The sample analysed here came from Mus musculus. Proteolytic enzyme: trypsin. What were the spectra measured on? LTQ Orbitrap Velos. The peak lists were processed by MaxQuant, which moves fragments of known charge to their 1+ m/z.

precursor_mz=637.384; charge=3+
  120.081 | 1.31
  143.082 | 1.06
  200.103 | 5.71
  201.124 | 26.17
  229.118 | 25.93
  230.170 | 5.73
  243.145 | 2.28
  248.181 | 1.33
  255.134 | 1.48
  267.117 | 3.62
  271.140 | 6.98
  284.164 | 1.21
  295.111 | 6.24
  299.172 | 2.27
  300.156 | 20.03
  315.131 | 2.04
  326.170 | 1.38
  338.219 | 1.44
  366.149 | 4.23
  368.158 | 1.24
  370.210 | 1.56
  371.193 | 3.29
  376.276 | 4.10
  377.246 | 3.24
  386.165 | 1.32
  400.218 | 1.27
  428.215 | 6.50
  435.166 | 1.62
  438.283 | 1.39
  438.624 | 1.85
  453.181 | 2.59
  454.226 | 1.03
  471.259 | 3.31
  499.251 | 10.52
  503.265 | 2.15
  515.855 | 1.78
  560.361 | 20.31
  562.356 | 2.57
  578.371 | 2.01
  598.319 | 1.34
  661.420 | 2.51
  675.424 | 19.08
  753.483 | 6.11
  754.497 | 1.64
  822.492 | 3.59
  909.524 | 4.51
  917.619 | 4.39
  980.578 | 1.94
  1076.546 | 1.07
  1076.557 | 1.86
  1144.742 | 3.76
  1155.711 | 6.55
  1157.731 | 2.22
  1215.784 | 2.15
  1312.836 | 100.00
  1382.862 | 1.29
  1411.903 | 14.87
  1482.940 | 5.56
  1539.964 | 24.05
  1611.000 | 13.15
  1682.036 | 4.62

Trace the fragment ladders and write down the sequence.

In neutral form, the 3+ precursor at m/z 637.384 has a mass of 1909.130 Da.

With water plus a proton (19.018) as the starting point, the y ladder from the C-terminus reads:
y1 376.276: +357.258 = K(+229.16)
y3 560.361: +184.085 = a gap (could be P + S, in either order)
y4 917.619: +357.258 = K(+229.16)
y6 1144.742: +227.123 = a gap (could be A + R, or L/I + N, or Q + V, in either order)
y7 1215.784: +71.042 = A
y8 1312.836: +97.052 = P
y9 1411.903: +99.067 = V
y10 1482.940: +71.037 = A
y11 1539.964: +57.024 = G
y12 1611.000: +71.036 = A
y13 1682.036: +71.036 = A
Last y ion to MH+: 228.10 = a gap (could be D + L/I, or E + V, or M + P, or N + N, in either order)

Stepping through the b ions from the N-terminus, beginning from a proton (1.007):
b2 229.118: +228.111 = a gap (could be D + L/I, or E + V, or M + P, in either order)
b3 300.156: +71.038 = A
b4 371.193: +71.037 = A
b5 428.215: +57.022 = G
b6 499.251: +71.036 = A
b7 598.319: +99.068 = V

Together the steps give [228.111 Da]AAGAVPA[227.123 Da]K(tmt)[184.085 Da]K(tmt), with each open stretch written as its mass.

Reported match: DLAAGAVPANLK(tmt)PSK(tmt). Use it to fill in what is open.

DL accounts for the 228.111 gap (calc. 228.111).
NL accounts for the 227.123 gap (calc. 227.127).
PS accounts for the 184.085 gap (calc. 184.085).
The whole peptide comes to 1909.140 Da, against 1909.130 measured.

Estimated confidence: 99%
Marked peaks:
mz,ion
143.082,int(AA)
200.103,int(AAG)
201.124,a2
229.118,b2
230.170,cleaved tag
271.140,int(AAGA)
299.172,int(ANL)
300.156,b3
371.193,b4
376.276,y1
400.218,a5
428.215,b5
471.259,a6
499.251,b6
515.855,y5²⁺
560.361,y3
598.319,b7
753.483,int(PANLK(tmt))
917.619,y4
1144.742,y6
1215.784,y7
1312.836,y8
1411.903,y9
1482.940,y10
1539.964,y11
1611.000,y12
1682.036,y13